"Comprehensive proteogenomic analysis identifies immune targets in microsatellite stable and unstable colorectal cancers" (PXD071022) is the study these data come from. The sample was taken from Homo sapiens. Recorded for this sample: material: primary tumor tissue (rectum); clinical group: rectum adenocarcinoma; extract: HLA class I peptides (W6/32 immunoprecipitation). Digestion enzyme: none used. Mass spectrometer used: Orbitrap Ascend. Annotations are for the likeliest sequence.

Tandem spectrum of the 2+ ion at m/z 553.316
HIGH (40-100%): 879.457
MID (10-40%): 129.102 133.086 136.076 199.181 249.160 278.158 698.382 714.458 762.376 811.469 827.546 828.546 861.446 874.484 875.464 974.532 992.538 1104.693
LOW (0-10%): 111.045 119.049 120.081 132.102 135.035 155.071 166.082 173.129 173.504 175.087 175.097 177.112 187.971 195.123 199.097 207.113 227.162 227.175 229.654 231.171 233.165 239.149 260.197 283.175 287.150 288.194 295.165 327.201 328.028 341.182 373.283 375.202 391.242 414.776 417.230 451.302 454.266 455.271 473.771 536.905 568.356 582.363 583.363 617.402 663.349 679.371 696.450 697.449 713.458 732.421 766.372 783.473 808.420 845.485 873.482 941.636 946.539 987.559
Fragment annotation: 132.102 is y1 +L | 295.165 is y2 +Y | 679.371 is y5 +RDL | 808.420 is y6 +E | 879.457 is y7 +A | 992.538 is y8 +L | 227.175 is b2 +LL | 583.363 is b5 +AER | 698.382 is b6 +D | 811.469 is b7 +L | 974.532 is b8 +Y | 861.446 is y7-H2O | 283.175 is b5-H2O^2 | 341.182 is b6-NH3^2 | 199.181 is a2 | 783.473 is a7 | 946.539 is a8 | 136.076 is imm. Y
Candidate: LLAERDLYL
Assignment confidence: very high
PTMs: none
Molecular formula: C51H84N12O15